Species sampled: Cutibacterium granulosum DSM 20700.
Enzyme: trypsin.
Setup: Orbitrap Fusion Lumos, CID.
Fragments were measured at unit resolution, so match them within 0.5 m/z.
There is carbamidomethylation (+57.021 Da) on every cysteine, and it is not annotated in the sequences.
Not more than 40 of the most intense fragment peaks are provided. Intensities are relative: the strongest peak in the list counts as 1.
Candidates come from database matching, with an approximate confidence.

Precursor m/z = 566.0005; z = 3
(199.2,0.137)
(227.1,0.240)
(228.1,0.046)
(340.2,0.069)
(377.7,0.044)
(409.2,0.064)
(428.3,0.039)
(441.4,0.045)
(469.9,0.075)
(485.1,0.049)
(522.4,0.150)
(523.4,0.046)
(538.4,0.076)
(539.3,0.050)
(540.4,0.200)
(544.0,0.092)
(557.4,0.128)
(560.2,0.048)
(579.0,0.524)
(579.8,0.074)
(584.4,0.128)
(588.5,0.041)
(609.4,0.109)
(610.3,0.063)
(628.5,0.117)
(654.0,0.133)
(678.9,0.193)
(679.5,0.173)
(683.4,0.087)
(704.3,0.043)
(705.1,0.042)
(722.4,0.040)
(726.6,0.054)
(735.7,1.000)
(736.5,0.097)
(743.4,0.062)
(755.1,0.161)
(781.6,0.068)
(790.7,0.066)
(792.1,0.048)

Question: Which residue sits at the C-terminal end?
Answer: Arginine [R].

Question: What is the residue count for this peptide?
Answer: 15 residues in total.

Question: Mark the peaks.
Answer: 579.0 = y10^2+ | 628.5 = y11^2+ +V | 678.9 = y12^2+ +T | 735.7 = y13^2+ +L | 792.1 = y14^2+ +L | 227.1 = b2 +IL | 340.2 = b3 +L | 441.4 = b4 +T | 540.4 = b5 +V | 199.2 = a2 | 609.4 = a6 | 522.4 = b5-H2O or y14-H2O^3+

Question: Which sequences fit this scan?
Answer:
1) ILLTVPGCPLKDTLR (confidence 99%)

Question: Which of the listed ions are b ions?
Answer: b2, b3, b4 and b5.

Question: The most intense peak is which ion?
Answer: m/z 735.7, ion y13^2+, the last 13 residues (LTVPGCPLKDTLR), charge 2+.

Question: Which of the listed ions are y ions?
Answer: y10, y11, y12, y13 and y14.

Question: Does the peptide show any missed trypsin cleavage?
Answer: 1: after K11.